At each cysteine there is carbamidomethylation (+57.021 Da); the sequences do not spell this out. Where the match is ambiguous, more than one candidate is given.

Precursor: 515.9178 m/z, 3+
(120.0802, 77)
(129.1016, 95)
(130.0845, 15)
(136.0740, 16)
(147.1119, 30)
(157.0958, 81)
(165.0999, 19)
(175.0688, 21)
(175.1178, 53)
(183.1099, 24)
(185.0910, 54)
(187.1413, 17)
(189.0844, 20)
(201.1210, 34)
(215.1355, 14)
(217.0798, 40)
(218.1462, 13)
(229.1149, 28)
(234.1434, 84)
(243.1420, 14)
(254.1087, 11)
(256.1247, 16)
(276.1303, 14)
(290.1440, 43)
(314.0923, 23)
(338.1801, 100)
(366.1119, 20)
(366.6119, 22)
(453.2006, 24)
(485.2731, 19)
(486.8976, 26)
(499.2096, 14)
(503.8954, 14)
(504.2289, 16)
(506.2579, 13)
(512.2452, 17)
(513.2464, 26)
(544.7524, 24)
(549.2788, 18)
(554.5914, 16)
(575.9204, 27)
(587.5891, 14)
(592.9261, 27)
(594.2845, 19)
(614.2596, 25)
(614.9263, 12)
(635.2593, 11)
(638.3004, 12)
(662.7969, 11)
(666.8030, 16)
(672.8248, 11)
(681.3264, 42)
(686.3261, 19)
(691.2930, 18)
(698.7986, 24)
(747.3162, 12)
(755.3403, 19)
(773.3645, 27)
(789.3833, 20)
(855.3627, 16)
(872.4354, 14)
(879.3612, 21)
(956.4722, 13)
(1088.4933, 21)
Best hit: SPSSVSEVSHSIDSK
Confidence: 90%
Modified residues: none
Error: -0.2 ppm
Share of listed intensity explained: 34%
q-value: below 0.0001
From protein: LiPocalin-Related protein (lpr-5, Q23163)
Position in protein: 237-251
Measured neutral mass: 1544.732 Da
Order not shown by the fragments: S1-P2, S3-E7, S9-H10, S11-D13
Peak labels:
(120.0802, 77) = none
(129.1016, 95) = y1-18
(130.0845, 15) = y1-17
(136.0740, 16) = none
(147.1119, 30) = y1
(157.0958, 81) = a2
(165.0999, 19) = none
(175.0688, 21) = none
(175.1178, 53) = none
(183.1099, 24) = none
(185.0910, 54) = b2
(187.1413, 17) = none
(189.0844, 20) = none
(201.1210, 34) = none
(215.1355, 14) = none
(217.0798, 40) = none
(218.1462, 13) = none
(229.1149, 28) = none
(234.1434, 84) = y2
(243.1420, 14) = none
(254.1087, 11) = b3-18
(256.1247, 16) = none
(276.1303, 14) = none
(290.1440, 43) = none
(314.0923, 23) = none
(338.1801, 100) = int(HSI)
(366.1119, 20) = none
(366.6119, 22) = none
(453.2006, 24) = none
(485.2731, 19) = none
(486.8976, 26) = none
(499.2096, 14) = none
(503.8954, 14) = none
(504.2289, 16) = none
(506.2579, 13) = none
(512.2452, 17) = none
(513.2464, 26) = none
(544.7524, 24) = none
(549.2788, 18) = y5
(554.5914, 16) = none
(575.9204, 27) = none
(587.5891, 14) = none
(592.9261, 27) = none
(594.2845, 19) = none
(614.2596, 25) = none
(614.9263, 12) = none
(635.2593, 11) = none
(638.3004, 12) = none
(662.7969, 11) = none
(666.8030, 16) = none
(672.8248, 11) = none
(681.3264, 42) = y13(2+)
(686.3261, 19) = none
(691.2930, 18) = none
(698.7986, 24) = none
(747.3162, 12) = none
(755.3403, 19) = none
(773.3645, 27) = b8
(789.3833, 20) = none
(855.3627, 16) = none
(872.4354, 14) = y8
(879.3612, 21) = none
(956.4722, 13) = none
(1088.4933, 21) = none

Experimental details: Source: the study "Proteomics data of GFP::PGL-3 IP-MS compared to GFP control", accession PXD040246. Source species: Caenorhabditis elegans. Experimental condition: material: embryos; treatment: heat stress (26 °C); extract: GFP-Trap immunoprecipitation. Enzyme: trypsin. The instrument in this experiment was Orbitrap Exploris 480; ions were fragmented by HCD.